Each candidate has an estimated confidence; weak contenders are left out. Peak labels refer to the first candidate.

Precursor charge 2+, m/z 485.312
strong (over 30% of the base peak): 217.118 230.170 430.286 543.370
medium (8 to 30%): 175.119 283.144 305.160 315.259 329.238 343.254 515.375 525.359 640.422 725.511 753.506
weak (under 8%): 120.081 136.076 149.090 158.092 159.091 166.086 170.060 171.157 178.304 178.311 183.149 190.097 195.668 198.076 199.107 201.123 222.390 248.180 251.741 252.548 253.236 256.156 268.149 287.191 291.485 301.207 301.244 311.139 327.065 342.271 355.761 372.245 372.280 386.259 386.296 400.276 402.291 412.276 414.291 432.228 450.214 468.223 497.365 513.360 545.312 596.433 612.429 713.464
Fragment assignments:
m/z 543.370: b3
m/z 217.118: y2
m/z 430.286: b2
m/z 230.170: intact tag
m/z 343.254: b1
m/z 515.375: a3
m/z 640.422: b4
m/z 525.359: b3-H2O
m/z 315.259: a1
m/z 725.511: a5
m/z 753.506: b5
m/z 412.276: b2-H2O
m/z 199.107: y2-H2O
m/z 612.429: a4
m/z 402.291: a2
m/z 201.123: int(SL)
Candidate: [TMT6plex]-ISLPLPT
Conf.: 0.90
Matched intensity: 71%; Cleavages seen: 5 of 6; Termini: one end was not made by the enzyme

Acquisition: In terms of species, the sample is from Mus musculus. Recorded for this sample: material: jejunal tissue. Proteolysis: trypsin. Tandem mass spectra were obtained on Orbitrap Fusion Lumos by means of HCD fragmentation.